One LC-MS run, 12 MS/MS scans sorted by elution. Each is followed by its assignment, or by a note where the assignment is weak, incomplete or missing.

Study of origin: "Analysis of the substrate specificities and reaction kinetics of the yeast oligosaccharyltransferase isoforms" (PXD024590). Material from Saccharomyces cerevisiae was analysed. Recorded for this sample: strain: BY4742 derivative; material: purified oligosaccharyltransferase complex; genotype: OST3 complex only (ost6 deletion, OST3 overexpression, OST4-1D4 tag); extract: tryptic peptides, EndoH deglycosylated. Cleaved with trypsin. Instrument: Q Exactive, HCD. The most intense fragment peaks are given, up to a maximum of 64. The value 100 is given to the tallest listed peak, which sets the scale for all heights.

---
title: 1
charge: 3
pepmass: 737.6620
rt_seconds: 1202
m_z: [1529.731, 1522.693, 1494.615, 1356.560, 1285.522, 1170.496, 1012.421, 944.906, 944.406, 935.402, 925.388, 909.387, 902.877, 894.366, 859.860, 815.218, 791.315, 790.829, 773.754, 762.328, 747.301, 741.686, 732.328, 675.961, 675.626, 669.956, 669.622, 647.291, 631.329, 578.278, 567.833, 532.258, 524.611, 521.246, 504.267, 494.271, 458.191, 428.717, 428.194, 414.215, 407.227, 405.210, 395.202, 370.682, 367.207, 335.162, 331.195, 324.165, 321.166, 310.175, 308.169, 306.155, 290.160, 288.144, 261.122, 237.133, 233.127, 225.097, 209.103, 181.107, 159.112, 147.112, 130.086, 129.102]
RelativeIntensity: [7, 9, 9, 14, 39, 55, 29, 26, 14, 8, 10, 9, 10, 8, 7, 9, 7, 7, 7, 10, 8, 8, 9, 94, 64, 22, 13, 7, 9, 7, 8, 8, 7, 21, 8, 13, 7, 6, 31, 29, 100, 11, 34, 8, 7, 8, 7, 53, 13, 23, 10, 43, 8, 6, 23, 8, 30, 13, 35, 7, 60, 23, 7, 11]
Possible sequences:
- SVHAVHSHADGTSYD[Dehydrated]EEPYK, probability 40%
- SVHAVHSHADGTSYDE[Dehydrated]EPYK, probability 25%
- SVHAVHSHADGTSYDEE[Dehydrated]PYK, probability 25%
The fragments leave the site open.
Annotation (best match):
129.10 → y1-H2O
130.09 → y1-NH3
147.11 → y1
159.11 → a2
181.11 → HA-CO internal
209.10 → HA internal
225.10 → HS internal
233.13 → PY-CO internal
237.13 → VH internal
261.12 → PY internal
306.16 → b3-H2O
308.17 → VHA internal
310.18 → y2
324.17 → b3
367.21 → a4
395.20 → b4
407.23 → y3
494.27 → b5
521.25 → b10 2+
631.33 → b6
675.63 → y18 3+
675.96 → y18 3+ 13C
762.33 → y6
790.83 → y14 2+
902.88 → b17 2+
925.39 → y7
935.40 → y17-H2O 2+
944.41 → y17 2+
944.91 → y17 2+ 13C
1012.42 → y8
1170.50 → y10
1285.52 → y11
1356.56 → y12

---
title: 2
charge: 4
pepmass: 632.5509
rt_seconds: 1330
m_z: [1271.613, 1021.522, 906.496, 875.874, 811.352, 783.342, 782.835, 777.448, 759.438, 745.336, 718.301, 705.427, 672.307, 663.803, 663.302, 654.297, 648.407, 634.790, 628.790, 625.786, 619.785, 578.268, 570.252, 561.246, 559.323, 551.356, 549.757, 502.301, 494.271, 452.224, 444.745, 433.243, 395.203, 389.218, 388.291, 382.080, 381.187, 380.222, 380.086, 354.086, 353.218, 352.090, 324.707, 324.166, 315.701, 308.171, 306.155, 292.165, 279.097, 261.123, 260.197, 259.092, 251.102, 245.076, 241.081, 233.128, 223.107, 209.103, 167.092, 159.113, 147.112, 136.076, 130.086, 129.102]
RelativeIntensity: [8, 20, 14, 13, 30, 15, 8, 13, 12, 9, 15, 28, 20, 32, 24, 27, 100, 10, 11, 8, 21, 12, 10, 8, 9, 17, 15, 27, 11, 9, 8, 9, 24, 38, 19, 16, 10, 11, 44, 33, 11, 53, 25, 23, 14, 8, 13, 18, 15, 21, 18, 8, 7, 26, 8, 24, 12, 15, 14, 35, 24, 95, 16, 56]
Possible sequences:
- SVHAVH[Carbamidomethyl]SHADGTSYDEEPYKIK, probability 35%
- SVHAVHSH[Carbamidomethyl]ADGTSYDEEPYKIK, probability 35%
- SVHAVHSHAD[Carbamidomethyl]GTSYDEEPYKIK, probability 5%
The fragments leave the site open.
Annotation (best match):
129.10 → y1-H2O
130.09 → y1-NH3
136.08 → immonium Y
147.11 → y1
159.11 → a2
209.10 → HA internal
223.11 → SY-CO internal
233.13 → PY-CO internal
241.08 → EE-H2O internal
245.08 → DE internal
251.10 → SY internal
259.09 → EE internal
260.20 → y2
261.12 → PY internal
279.10 → YD internal
292.17 → YK internal
306.16 → b3-H2O
308.17 → VHA internal
324.17 → b3
324.71 → y5 2+
380.22 → y6-H2O 2+
381.19 → VH[Carbamidomethyl]S internal
388.29 → y3
389.22 → PYK internal
395.20 → b4
444.75 → y7-H2O 2+
452.22 → AVH[Carbamidomethyl]S internal
494.27 → b5
502.30 → PYKI internal
549.76 → b10 2+
551.36 → y4
578.27 → b11 2+
619.79 → b12-H2O 2+
628.79 → b12 2+
648.41 → y5
663.30 → b13-H2O 2+
663.80 → b13-H2O 2+ 13C
672.31 → b13 2+
759.44 → y6-H2O
777.45 → y6
811.35 → b15 2+
875.87 → b16 2+
906.50 → y7
1021.52 → y8
1271.61 → y10

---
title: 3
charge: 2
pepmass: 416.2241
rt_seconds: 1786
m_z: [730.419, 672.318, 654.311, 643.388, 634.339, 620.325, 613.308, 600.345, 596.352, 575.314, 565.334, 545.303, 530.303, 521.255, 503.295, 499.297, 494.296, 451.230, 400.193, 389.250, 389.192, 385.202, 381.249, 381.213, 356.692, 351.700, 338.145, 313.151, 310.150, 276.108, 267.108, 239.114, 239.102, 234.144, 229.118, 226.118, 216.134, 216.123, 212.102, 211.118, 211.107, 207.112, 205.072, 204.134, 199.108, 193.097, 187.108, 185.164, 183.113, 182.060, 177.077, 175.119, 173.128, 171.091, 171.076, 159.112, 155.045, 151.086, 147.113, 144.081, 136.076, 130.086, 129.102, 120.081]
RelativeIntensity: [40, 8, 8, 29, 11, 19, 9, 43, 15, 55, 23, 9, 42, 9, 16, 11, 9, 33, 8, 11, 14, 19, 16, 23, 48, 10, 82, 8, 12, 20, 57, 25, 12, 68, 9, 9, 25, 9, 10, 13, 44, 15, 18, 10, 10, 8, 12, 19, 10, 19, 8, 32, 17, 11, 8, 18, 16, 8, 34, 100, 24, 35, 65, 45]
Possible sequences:
- [Formyl]-THAIFSK, probability 75%
- T[Formyl]HAIFSK, probability 15%
The fragments leave the site open.
Annotation (best match):
120.08 → immonium F
129.10 → y1-H2O
130.09 → y1-NH3
147.11 → y1
216.13 → y2-H2O
226.12 → b4 2+
234.14 → y2
239.11 → a2
267.11 → b2
310.15 → a3
338.15 → b3
351.70 → y6 2+
381.21 → y3
451.23 → b4
494.30 → y4
565.33 → y5

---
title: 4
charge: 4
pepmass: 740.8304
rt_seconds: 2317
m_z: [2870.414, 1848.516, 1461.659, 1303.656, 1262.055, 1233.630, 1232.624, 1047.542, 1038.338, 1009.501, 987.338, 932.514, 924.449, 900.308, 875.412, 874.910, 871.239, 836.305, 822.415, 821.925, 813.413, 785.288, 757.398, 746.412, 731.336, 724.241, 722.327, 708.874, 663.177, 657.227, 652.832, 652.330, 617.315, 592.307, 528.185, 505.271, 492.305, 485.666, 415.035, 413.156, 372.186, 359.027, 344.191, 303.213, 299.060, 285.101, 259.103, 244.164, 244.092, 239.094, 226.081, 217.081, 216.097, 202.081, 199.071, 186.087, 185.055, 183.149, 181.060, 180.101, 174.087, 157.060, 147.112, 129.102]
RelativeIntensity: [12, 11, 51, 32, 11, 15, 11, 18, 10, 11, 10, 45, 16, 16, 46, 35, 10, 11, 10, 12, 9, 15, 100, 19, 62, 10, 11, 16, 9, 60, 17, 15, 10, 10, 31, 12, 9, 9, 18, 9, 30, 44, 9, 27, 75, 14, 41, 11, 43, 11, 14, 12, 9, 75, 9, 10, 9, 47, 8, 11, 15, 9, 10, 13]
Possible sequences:
- HM[Oxidation]QDEQDSSENEPIANADSVTNIDRK at M+1, probability 90%
- HM[Oxidation]QDEQDSSEN[Deamidated]EPIANADSVTNIDRK, probability 5%
A deamidated peptide is hard to tell from a heavier isotope of the unmodified one.
Calculated monoisotopic mass: 2958.2897 Da
Bond coverage: 17 of 25
Annotation (best match):
129.10 → y1-H2O
147.11 → y1
285.10 → b2
303.21 → y2
413.16 → b3
485.67 → b8-NH3 2+
505.27 → y14 3+
528.19 → b4
652.33 → y12 2+
652.83 → y12 2+ 13C
657.23 → b5
708.87 → y13 2+
746.41 → y6
757.40 → y14 2+
785.29 → b6
813.41 → y15-NH3 2+
821.93 → y15 2+
900.31 → b7
932.51 → y8
987.34 → b8
1047.54 → y9
1232.62 → y11
1233.63 → y11 13C
1303.66 → y12

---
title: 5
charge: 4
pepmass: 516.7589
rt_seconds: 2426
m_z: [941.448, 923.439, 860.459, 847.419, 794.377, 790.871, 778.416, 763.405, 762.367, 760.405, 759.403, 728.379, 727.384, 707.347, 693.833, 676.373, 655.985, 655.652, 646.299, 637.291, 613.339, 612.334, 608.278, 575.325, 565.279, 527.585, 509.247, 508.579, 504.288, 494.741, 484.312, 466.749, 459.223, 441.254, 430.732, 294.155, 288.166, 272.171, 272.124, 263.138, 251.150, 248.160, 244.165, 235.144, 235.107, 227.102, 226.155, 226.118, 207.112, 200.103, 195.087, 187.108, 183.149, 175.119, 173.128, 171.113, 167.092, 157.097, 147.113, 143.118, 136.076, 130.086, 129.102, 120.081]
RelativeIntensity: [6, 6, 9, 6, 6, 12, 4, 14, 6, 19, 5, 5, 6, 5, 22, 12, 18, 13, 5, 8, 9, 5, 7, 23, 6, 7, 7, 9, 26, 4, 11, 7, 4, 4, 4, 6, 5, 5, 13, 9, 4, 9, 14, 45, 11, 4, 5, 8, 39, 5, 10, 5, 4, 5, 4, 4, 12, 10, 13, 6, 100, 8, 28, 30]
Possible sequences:
- VGDVLGHLD[Dehydrated]EDTATSSGRPR, probability 45%
- VGDVLGHLDED[Dehydrated]TATSSGRPR, probability 35%
- VGDVLGHLDE[Dehydrated]DTATSSGRPR, probability 10%
The fragments leave the site open.
Annotation (best match):
129.10 → a2
157.10 → b2
175.12 → y1
272.12 → b3
272.17 → y2
466.75 → y9 2+
508.58 → y14 3+
527.59 → y15 3+
565.28 → y16 3+
637.29 → y12 2+
655.65 → y19 3+
655.99 → y19 3+ 13C
693.83 → y13 2+
760.41 → y7
762.37 → y14 2+
790.87 → y15 2+
847.42 → y16 2+

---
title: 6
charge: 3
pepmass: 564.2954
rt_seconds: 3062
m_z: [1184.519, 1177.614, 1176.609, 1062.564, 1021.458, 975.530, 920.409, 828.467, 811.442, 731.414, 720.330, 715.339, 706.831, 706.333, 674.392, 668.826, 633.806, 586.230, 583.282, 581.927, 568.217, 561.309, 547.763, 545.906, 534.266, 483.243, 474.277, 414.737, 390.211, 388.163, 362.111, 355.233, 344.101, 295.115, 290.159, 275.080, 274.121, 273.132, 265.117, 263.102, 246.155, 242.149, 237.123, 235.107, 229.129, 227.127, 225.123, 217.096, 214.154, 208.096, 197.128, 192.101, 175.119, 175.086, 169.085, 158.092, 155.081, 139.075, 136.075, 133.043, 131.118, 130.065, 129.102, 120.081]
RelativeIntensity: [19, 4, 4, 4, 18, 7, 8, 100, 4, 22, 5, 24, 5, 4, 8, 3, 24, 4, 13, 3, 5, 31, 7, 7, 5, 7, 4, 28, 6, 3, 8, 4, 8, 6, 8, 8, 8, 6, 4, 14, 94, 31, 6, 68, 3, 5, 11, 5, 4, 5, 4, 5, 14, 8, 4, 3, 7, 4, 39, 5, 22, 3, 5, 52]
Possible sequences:
- LQLC[Carbamidomethyl]NSFPGISK[Carbamidomethyl]NR, probability 75%
Annotation:
120.08 → immonium F
133.04 → immonium C(cam)
158.09 → y1-NH3
175.12 → y1
214.15 → a2
225.12 → b2-NH3
229.13 → y3-NH3 2+
242.15 → b2
344.10 → C[Carbamidomethyl]NS-H2O internal
355.23 → b3
362.11 → C[Carbamidomethyl]NS internal
388.16 → LC[Carbamidomethyl]N internal
414.74 → y7 2+
474.28 → y3
561.31 → y4
668.83 → y11 2+
674.39 → y5
731.41 → y6
811.44 → y7-NH3
828.47 → y7
975.53 → y8
1062.56 → y9
1176.61 → y10
1177.61 → y10 13C

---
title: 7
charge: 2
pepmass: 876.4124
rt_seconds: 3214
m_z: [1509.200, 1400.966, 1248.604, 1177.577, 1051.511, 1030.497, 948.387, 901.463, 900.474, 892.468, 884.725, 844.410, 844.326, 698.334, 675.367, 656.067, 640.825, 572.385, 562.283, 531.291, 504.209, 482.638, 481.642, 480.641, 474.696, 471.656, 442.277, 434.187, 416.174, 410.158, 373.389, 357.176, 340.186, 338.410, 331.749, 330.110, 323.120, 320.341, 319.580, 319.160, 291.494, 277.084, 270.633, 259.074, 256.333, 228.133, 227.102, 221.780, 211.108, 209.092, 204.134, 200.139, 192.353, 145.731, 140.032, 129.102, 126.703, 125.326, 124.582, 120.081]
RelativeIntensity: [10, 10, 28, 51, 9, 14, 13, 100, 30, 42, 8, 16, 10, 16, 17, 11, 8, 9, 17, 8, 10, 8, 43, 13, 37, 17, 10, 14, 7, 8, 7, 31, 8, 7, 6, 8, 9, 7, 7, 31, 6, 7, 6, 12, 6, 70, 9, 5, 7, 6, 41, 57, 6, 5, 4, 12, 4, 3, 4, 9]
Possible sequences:
- NLEM[Oxidation]AFEPEIKDN[Deamidated]GK, probability 99%
Calculated monoisotopic mass: 1750.8084 Da
Bond coverage: 11 of 14
Annotation:
120.08 → immonium F
129.10 → y1-H2O
200.14 → a2
204.13 → y2
209.09 → EP-H2O internal
211.11 → b2-NH3
227.10 → EP internal
228.13 → b2
259.07 → EM[Oxidation]-H2O internal
277.08 → EM[Oxidation] internal
319.16 → y3
340.19 → PEI internal
357.18 → b3
416.17 → y4-H2O
434.19 → y4
504.21 → b4
562.28 → y5
675.37 → y6
698.33 → y12 2+
844.41 → parent-CH4SO 2+
901.46 → y8
1030.50 → y9
1177.58 → y10
1248.60 → y11

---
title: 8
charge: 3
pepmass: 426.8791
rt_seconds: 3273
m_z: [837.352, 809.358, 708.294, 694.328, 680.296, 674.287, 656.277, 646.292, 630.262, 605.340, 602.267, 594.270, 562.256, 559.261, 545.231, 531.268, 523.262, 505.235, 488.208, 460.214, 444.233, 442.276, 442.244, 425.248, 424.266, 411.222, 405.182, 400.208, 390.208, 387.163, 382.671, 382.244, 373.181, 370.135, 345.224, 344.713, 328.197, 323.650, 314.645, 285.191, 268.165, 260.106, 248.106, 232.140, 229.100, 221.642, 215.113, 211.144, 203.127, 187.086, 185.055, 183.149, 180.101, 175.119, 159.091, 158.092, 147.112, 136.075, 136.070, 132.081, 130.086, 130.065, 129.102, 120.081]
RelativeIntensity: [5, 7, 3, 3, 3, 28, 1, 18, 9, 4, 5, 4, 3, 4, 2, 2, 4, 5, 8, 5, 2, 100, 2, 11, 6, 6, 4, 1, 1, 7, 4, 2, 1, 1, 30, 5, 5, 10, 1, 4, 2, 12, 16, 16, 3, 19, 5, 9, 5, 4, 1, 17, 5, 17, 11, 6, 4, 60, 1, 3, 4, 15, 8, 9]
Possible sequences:
- DDRTWYPLGR, probability 99%
Calculated monoisotopic mass: 1277.6153 Da
Bond coverage: 7 of 9
Cleavage: one end was not made by the enzyme
Annotation:
136.08 → immonium Y
158.09 → y1-NH3
159.09 → immonium W
175.12 → y1
183.15 → PL-CO internal
211.14 → PL internal
215.11 → y2-NH3
221.64 → y4 2+
232.14 → y2
268.17 → PLG internal
328.20 → y3-NH3
345.22 → y3
370.14 → b3-NH3
373.18 → DRT internal
387.16 → b3
424.27 → y4-H2O
425.25 → y4-NH3
442.28 → y4
444.23 → RTW internal
460.21 → a4
488.21 → b4
559.26 → DRTW internal
605.34 → y5
646.29 → a5
656.28 → b5-H2O
674.29 → b5
809.36 → a6
837.35 → b6

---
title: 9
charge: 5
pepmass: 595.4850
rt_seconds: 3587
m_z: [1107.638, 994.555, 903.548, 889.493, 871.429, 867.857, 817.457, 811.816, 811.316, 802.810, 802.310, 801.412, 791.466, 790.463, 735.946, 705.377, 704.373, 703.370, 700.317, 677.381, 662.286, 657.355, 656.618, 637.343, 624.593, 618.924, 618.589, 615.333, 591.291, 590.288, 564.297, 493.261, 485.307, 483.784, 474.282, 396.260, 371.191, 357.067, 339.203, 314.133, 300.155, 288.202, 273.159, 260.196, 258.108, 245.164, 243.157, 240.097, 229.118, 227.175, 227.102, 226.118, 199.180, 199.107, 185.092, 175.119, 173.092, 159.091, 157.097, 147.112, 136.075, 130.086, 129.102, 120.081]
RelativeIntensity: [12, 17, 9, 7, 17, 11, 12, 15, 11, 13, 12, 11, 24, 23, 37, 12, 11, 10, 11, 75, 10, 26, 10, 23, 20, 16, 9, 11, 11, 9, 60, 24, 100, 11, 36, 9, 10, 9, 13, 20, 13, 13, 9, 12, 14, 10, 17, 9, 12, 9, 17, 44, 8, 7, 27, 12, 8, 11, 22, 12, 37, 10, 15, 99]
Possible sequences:
- EQWHGSHASAGNDEDIHILAFGDPQIK at M+1, probability 90%
Calculated monoisotopic mass: 2971.3849 Da
Bond coverage: 9 of 26
Annotation:
120.08 → immonium F
129.10 → y1-H2O
130.09 → y1-NH3
147.11 → y1
159.09 → immonium W
240.10 → b2-H2O
243.16 → y4 2+
258.11 → b2
260.20 → y2
339.20 → PQI internal
485.31 → y4
624.59 → b17 3+
657.36 → y6
662.29 → b18 3+
802.31 → b15-H2O 2+
802.81 → b15-H2O 2+ 13C
811.32 → b15 2+
811.82 → b15 2+ 13C
867.86 → b16 2+

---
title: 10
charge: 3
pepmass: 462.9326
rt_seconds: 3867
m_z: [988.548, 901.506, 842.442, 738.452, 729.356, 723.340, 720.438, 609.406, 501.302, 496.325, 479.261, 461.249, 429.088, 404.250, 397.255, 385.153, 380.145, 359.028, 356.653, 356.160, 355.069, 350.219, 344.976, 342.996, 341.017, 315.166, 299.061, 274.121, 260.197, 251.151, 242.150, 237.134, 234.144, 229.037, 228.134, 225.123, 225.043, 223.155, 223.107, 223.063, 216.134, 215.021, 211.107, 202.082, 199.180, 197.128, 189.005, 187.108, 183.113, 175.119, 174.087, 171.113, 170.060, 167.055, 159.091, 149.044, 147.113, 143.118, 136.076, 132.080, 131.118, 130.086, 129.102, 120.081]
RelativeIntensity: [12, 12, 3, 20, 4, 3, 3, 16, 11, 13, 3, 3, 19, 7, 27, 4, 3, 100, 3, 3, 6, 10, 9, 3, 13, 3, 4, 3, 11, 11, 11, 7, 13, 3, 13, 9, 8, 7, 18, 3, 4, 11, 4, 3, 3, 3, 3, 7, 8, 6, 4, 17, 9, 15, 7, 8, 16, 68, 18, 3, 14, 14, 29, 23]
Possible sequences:
- GLLNSYELVHIK at M+1, probability 99%
Calculated monoisotopic mass: 1384.7715 Da
Bond coverage: 9 of 11
Annotation:
129.10 → y1-H2O
130.09 → y1-NH3
136.08 → immonium Y
143.12 → a2
147.11 → y1
171.11 → b2
260.20 → y2
315.17 → LNS internal
350.22 → LVH internal
380.15 → SYE internal
397.26 → y3
479.26 → ELVH internal
496.33 → y4
609.41 → y5
720.44 → y6-H2O
738.45 → y6
901.51 → y7
988.55 → y8

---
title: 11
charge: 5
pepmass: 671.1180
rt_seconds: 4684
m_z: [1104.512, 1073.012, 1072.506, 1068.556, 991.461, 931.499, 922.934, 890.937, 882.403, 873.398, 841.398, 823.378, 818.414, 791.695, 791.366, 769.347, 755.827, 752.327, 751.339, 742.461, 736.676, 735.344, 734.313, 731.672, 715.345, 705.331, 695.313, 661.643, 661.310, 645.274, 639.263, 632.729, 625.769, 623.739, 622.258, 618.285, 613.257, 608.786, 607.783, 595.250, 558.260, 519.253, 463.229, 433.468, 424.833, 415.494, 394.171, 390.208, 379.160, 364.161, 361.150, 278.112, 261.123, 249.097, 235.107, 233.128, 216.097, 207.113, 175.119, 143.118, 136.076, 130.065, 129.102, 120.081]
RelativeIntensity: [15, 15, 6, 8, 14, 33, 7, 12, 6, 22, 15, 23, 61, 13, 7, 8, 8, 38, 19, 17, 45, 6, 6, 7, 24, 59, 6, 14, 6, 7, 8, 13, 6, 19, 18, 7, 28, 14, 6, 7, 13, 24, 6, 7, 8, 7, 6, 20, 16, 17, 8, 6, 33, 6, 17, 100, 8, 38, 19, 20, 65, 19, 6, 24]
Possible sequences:
- SFYNTVGIPYPEHVGM[Oxidation]SEEQHLLWETNR at M+2, probability 99%
Calculated monoisotopic mass: 3348.5510 Da
Bond coverage: 15 of 27
Annotation:
120.08 → immonium F
136.08 → immonium Y
175.12 → y1
207.11 → a2
216.10 → NT internal
233.13 → PY-CO internal
235.11 → b2
261.12 → PY internal
278.11 → YN internal
361.15 → YNT-H2O internal
364.16 → PEH internal
379.16 → YNT internal
390.21 → y3
463.23 → PEHV internal
519.25 → y4
595.25 → b5-H2O
613.26 → b5
661.31 → y16 3+
661.64 → y16 3+ 13C
705.33 → y5
736.68 → y18 3+
751.34 → b7-H2O
752.33 → b7-NH3
769.35 → b7
818.41 → y6
823.38 → y20 3+
841.40 → y14-CH4SO 2+
873.40 → y14 2+
890.94 → y15-CH4SO 2+
922.93 → y15 2+
931.50 → y7
991.46 → y16 2+
1068.56 → y8
1072.51 → y18-CH4SO 2+
1073.01 → y18-CH4SO 2+ 13C
1104.51 → y18 2+

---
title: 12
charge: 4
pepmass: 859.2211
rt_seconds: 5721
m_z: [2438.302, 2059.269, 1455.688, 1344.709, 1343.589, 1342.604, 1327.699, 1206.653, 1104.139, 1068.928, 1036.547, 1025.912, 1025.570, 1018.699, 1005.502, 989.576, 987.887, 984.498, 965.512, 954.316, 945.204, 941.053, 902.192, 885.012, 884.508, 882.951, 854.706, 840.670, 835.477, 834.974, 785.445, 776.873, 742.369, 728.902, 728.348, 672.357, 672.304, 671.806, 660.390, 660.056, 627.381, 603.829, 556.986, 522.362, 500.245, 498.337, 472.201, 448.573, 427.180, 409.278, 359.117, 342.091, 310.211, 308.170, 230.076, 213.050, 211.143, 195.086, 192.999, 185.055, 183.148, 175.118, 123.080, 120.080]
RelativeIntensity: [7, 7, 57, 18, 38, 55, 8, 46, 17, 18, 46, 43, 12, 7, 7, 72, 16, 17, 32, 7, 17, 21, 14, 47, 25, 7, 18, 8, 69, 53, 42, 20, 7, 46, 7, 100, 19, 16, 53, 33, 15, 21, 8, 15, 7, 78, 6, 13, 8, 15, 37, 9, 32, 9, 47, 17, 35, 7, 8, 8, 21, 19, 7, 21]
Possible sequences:
- DNELEELREVDLPLVVILHGLAGGSHEPIIR at M+1, probability 99%
Calculated monoisotopic mass: 3431.8413 Da
Bond coverage: 17 of 30
Annotation:
175.12 → y1
183.15 → LP-CO internal
195.09 → HG internal
211.14 → LP internal
213.05 → b2-NH3
230.08 → b2
308.17 → LHG internal
310.21 → PLV internal
342.09 → b3-NH3
359.12 → b3
409.28 → PLVV internal
448.57 → y13 3+
472.20 → b4
498.34 → y4
500.25 → REVD internal
522.36 → PLVVI internal
556.99 → y16 3+
603.83 → y12 2+
627.38 → y5
660.06 → y19 3+
660.39 → y19 3+ 13C
671.81 → b11 2+
672.30 → b11 2+ 13C
672.36 → y13 2+
728.35 → b12 2+
728.90 → y14 2+
776.87 → b13 2+
785.45 → y15 2+
834.97 → y16 2+
835.48 → y16 2+ 13C
854.71 → parent-NH3 4+
882.95 → b15 2+
884.51 → y17 2+
885.01 → y17 2+ 13C
941.05 → y18 2+
965.51 → y9
987.89 → y27 3+
989.58 → y19 2+
1025.57 → y28 3+
1025.91 → y28 3+ 13C
1036.55 → y10
1206.65 → y12
1342.60 → b11
1455.69 → b12